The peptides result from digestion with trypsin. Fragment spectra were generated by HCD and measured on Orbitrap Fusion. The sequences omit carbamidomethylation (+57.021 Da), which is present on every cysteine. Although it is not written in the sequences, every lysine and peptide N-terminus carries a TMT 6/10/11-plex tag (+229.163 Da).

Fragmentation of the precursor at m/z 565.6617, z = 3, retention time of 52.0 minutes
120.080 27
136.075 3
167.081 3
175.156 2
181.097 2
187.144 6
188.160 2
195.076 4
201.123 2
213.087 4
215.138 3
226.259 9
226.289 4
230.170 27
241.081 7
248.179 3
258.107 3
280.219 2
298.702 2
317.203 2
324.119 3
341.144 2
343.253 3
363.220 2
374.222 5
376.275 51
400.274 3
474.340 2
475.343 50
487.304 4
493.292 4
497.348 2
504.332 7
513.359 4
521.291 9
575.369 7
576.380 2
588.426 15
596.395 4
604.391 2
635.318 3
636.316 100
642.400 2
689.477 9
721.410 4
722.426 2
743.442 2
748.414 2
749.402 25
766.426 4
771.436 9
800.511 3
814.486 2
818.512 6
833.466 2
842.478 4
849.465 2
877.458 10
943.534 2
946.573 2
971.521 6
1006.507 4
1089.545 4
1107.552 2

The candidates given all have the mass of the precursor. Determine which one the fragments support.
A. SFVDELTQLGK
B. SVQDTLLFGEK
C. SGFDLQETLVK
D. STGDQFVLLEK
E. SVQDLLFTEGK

C, i.e. SGFDLQETLVK. b and y ions matched to peaks: 2 for A, 2 for B, 14 for C, 2 for D and 2 for E.

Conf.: 99%
Identified fragments:
* 120.080 = immonium F
* 187.144 = int TL-CO
* 215.138 = int TL
* 230.170 = tag ion
* 258.107 = int QE
* 317.203 = b1
* 374.222 = b2
* 376.275 = y1
* 475.343 = y2
* 493.292 = a3
* 521.291 = b3
* 588.426 = y3
* 636.316 = b4
* 689.477 = y4
* 721.410 = a5
* 749.402 = b5
* 800.511 = y5-H2O
* 818.512 = y5
* 849.465 = a6
* 877.458 = b6
* 946.573 = y6
* 1006.507 = b7
* 1089.545 = b8-H2O
* 1107.552 = b8